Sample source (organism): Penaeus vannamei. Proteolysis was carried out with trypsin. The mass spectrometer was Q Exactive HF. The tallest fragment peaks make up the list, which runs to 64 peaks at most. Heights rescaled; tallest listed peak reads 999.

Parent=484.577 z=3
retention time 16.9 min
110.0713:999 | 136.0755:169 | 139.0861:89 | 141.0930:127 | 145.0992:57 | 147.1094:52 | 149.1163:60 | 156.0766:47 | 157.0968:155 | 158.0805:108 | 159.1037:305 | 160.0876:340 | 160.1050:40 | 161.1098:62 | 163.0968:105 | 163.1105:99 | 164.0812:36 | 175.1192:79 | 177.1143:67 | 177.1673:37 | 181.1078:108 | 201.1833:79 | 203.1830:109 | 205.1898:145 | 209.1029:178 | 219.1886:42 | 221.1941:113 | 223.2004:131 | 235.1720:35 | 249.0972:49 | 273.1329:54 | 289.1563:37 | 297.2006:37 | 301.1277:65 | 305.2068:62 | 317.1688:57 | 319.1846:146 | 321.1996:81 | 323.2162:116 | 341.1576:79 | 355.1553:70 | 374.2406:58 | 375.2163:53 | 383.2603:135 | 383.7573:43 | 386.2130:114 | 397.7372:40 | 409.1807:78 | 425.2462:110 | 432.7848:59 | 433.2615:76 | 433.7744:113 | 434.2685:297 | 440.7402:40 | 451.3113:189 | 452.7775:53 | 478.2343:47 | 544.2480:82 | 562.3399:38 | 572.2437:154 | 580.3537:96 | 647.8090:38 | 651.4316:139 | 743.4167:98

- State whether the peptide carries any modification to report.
  Reportable modification: yes; an iTRAQ 8-plex tag on K9.

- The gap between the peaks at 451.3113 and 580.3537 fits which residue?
  The separation is 129.0424, consistent with glutamate (E) at residue mass 129.0426.

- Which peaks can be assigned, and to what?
  451.3113 (y1 +K(itraq8)) | 580.3537 (y2 +E) | 743.4167 (y3 +Y) | 440.7402 (y4^2 +H) | 209.1029 (b2 +HA) | 409.1807 (b4 +AE) | 572.2437 (b5 +Y) | 355.1553 (b6^2 +H) | 562.3399 (y2-H2O) | 181.1078 (a2) | 544.2480 (a5) | 110.0713 (immonium H) | 136.0755 (immonium Y)

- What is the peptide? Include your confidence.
  1. HAAEYHYEK(itraq8) - 99%

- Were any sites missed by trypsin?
  No site was missed.

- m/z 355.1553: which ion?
  At m/z 355.1553 the ion is b6^2, which denotes the first 6 residues (HAAEYH), charge 2+.

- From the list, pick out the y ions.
  y1, y2, y3 and y4.

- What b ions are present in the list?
  b2, b4, b5 and b6.